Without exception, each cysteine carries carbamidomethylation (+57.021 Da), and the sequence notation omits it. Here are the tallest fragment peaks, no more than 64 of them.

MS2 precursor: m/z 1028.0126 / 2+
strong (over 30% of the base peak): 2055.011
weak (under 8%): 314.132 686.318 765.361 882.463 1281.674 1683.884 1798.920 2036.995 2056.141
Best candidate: CQIFHSDSSLALHDGLVR [60%]
Peaks accounted for:
2055.011	prec
686.318	b5

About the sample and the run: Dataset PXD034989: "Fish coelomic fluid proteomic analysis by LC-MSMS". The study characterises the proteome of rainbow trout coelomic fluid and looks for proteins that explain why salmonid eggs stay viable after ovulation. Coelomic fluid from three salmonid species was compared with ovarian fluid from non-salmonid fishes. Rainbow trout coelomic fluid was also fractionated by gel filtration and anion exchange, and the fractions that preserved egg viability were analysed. Digestion of the proteins employed trypsin. MS used: timsTOF Pro.